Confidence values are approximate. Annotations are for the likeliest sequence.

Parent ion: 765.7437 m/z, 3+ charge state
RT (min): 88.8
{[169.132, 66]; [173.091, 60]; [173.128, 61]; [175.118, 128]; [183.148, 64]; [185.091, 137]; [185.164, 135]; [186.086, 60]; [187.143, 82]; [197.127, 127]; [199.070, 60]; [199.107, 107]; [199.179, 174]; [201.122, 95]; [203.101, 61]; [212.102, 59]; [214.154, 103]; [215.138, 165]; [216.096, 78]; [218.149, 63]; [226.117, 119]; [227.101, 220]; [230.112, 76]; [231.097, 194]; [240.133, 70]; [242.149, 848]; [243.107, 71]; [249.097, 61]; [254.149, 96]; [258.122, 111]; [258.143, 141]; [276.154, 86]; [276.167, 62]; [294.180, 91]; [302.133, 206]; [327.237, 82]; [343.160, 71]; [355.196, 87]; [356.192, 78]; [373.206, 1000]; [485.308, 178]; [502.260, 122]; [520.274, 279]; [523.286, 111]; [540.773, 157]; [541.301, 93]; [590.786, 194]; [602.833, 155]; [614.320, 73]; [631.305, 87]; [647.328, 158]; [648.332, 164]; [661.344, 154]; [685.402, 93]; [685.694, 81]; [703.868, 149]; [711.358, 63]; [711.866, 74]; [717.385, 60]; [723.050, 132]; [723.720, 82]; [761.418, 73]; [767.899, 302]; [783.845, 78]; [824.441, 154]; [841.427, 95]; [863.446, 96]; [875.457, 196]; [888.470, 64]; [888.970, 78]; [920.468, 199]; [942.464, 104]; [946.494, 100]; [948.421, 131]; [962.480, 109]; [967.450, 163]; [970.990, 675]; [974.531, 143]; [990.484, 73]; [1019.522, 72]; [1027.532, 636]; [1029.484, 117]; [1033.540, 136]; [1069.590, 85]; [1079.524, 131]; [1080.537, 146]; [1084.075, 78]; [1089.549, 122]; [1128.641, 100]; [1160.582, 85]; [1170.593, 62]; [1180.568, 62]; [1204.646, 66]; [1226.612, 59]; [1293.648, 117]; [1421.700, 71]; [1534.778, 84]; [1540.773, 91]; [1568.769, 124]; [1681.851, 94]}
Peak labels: y2 276.154, y3 373.206, y4 520.274, y5 648.332, y6 761.418, y7 875.457, y8 974.531, y9 1089.549, y10 1226.612, y14²⁺ 863.446, y15²⁺ 920.468, y16²⁺ 970.990, y17²⁺ 1027.532, y18²⁺ 1084.075, y18³⁺ 723.050, b3 242.149, b10 1069.590, b12²⁺ 661.344, b14 1534.778, b14²⁺ 767.899, b15²⁺ 824.441, b16²⁺ 888.470, y2-H2O 258.143, y3-H2O 355.196, y4-H2O 502.260, y5-NH3 631.305, y16-NH3²⁺ 962.480, a3 214.154, internal-IT-CO 187.143, internal-IT-H2O 197.127, internal-PE-CO 199.107, internal-TE-CO 203.101, internal-IT 215.138, internal-TN 216.096, internal-PE 227.101, internal-TE 231.097, internal-NIQ 356.192, b16²⁺ isotope 888.970
Peptide call: GAIITNIRTEHDVNIQFPEK, confident, 99%
Mods: none
Calculated mass: 2294.2019 Da
Intensity explained: 55%
Source protein: Vigilin (HDLBP, A0A671VJ82)
Residues: 1075-1094
Protein's organism: Sparus aurata

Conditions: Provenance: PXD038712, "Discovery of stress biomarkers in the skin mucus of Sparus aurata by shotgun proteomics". Origin (species): Sparus aurata. Recorded for this sample: material: skin mucus; treatment: hypoxia. The sample was digested using trypsin. Recorded on Q Exactive.